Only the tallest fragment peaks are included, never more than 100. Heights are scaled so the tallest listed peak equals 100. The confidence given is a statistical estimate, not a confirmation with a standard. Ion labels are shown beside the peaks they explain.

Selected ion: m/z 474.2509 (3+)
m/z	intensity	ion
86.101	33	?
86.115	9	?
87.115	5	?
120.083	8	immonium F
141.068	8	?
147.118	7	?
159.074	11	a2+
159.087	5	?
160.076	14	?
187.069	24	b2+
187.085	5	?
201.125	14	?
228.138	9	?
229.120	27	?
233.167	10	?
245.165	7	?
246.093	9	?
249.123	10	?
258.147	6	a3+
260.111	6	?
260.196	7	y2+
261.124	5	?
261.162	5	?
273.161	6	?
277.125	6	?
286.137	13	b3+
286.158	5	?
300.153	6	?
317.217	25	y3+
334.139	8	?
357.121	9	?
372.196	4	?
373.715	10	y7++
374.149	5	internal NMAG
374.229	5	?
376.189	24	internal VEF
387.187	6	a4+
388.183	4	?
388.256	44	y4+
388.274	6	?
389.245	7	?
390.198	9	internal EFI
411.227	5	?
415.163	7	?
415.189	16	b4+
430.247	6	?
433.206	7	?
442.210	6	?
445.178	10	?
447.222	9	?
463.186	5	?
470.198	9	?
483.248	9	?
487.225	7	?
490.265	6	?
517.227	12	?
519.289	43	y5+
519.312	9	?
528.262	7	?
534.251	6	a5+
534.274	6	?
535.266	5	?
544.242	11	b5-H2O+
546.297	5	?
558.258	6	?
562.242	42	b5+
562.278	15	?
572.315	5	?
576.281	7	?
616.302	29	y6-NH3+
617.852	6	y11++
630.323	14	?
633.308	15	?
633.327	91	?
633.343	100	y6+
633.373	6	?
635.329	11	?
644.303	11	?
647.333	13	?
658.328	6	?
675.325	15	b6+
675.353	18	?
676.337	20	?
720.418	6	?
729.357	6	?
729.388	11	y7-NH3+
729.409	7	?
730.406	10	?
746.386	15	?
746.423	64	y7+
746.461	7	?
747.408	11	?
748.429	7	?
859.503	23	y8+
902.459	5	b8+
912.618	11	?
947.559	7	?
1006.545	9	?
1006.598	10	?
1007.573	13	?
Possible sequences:
1. GEVEFILNMAGLK	very strong
Chemical formula: C64H105N15O19S
Calculated monoisotopic mass: 1419.7432 Da
Backbone bonds with an ion: 10 of 12
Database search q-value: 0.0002
Measured neutral mass: 1419.731 Da
Residues whose order the peaks leave open: G1-E2, L12-K13

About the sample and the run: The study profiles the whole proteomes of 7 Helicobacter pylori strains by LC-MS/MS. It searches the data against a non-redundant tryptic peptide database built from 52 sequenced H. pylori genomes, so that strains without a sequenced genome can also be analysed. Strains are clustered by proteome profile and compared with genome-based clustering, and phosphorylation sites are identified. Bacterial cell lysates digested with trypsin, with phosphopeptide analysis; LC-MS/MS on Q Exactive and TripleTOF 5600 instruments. Sample conditions: organism: Helicobacter pylori. Proteolysis was carried out with trypsin.